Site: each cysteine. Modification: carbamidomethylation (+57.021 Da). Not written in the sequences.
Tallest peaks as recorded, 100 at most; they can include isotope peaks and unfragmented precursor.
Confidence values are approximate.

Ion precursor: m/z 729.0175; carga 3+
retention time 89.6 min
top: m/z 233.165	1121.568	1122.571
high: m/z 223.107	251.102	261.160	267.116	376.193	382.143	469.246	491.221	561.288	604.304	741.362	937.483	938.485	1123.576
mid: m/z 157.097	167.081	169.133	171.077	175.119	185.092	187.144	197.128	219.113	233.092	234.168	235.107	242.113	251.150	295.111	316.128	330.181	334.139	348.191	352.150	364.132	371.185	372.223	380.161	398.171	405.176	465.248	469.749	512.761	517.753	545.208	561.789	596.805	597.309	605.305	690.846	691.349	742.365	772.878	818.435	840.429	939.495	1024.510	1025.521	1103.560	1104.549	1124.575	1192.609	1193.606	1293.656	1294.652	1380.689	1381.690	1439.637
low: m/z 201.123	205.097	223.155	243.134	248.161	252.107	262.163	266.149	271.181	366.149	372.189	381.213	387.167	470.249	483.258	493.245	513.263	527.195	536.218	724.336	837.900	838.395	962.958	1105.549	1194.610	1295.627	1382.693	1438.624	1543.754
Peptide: LFSYMYSTAPSPVHIDNSR
Est. probability: 0.99
Modifications: none; Chemical formula: C98H145N25O30S; Theoretical neutral mass: 2184.0310 Da; Intensity explained: 88%
Peak assignments: 1121.568 y10; 1122.571 y10 iso1; 233.165 a2; 261.160 b2; 937.483 y8; 741.362 y6; 376.193 y3; 251.102 int. SY; 223.107 int. SY-CO; 469.246 y8++; 604.304 y5; 1123.576 y10 iso2; 491.221 y4; 267.116 int. YM-CO; 382.143 int. SYM; 938.485 y8 iso1; 561.288 y10++; 330.181 b3-H2O; 1192.609 y11; 348.191 b3; 295.111 int. YM; 334.139 int. YST-H2O; 742.365 y6 iso1; 1193.606 y11 iso1; 561.789 y10++ iso1; 364.132 int. SYM-H2O; 1380.689 y13; 234.168 a2 iso1; 469.749 y8++ iso1; 1293.656 y12; 380.161 int. FSY-H2O; 596.805 y11++; 1024.510 y9; 185.092 int. PS; 175.119 y1; 371.185 y6++; 691.349 y13++ iso1; 1381.690 y13 iso1; 1025.521 y9 iso1; 840.429 y7; 1104.549 y10-NH3; 1294.652 y12 iso1; 169.133 int. PV-CO; 1103.560 y10-H2O; 605.305 y5 iso1; 512.761 y9++; 157.097 int. PS-CO; 235.107 int. FS; 690.846 y13++; 352.150 int. YST; 597.309 y11++ iso1; 398.171 int. FSY; 939.495 y8 iso2; 545.208 int. SYMY; 167.081 int. PS-H2O; 197.128 int. PV; 251.150 int. HI; 1124.575 y10 iso3; 233.092 int. SY-H2O; 465.248 int. VHID; 1543.754 y14; 381.213 int. PSPV; 470.249 y8++ iso2; 493.245 b4-H2O; 1382.693 y13 iso2; 262.163 b2 iso1; 724.336 y6-NH3; 837.900 y15++; 513.263 y9++ iso1; 252.107 int. SY iso1; 1105.549 y10-NH3 iso1; 223.155 int. HI-CO; 1194.610 y11 iso2; 838.395 y15++ iso1

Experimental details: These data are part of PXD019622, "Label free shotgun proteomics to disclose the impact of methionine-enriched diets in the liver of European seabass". Sample organism: Dicentrarchus labrax. Sample details: material: liver; time: 85 days of feeding. Digestion enzyme: trypsin. Acquisition was done on Q Exactive.